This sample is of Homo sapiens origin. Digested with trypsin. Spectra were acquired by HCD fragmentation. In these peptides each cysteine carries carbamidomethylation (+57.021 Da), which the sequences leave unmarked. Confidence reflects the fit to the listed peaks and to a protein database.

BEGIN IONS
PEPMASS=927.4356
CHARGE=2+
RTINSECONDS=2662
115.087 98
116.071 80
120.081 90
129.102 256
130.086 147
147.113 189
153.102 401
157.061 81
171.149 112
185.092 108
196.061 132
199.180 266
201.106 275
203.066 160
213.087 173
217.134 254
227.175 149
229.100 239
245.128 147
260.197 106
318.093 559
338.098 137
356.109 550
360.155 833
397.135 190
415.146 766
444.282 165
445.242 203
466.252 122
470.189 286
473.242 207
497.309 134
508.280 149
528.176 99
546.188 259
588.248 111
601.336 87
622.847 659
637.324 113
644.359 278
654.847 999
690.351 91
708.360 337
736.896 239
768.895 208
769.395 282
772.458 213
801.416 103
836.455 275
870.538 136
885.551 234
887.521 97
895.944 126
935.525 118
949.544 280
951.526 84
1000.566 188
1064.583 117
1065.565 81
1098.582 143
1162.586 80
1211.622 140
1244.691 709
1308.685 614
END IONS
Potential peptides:
1. SDDPMPFDIKAEM(+15.99)TLK: 99%
Mods: oxidation on M13
Calculated mass: 1852.8587 Da
Precursor mass error: -1.1 ppm
From protein: Carbonyl reductase [NADPH] 3 (CBR3, O75828)
Taxon: Homo sapiens
Observed mass: 1852.857 Da
Peak labels: 654.847: y11^2 | 360.155: internal PFD | 415.146: b4 | 1244.691: y11-CH4SO | 622.847: y11-CH4SO^2 | 1308.685: y11 | 318.093: b3 | 708.360: y6 | 769.395: y13^2+i | 949.544: y8 | 644.359: y6-CH4SO | 836.455: y7 | 546.188: b5 | 129.102: y1-H2O | 736.896: y13-CH4SO^2 | 772.458: y7-CH4SO | 768.895: y13^2 | 473.242: internal PFDI | 397.135: b4-H2O | 147.113: y1 | 1000.566: y9-CH4SO | 444.282: y4-CH4SO | 203.066: b2 | 508.280: y4 | 130.086: y1-NH3 | 637.324: y5 | 588.248: internal PMPFD | 260.197: y2 | 528.176: b5-H2O | 690.351: y6-H2O | 120.081: immonium F | 601.336: internal PFDIK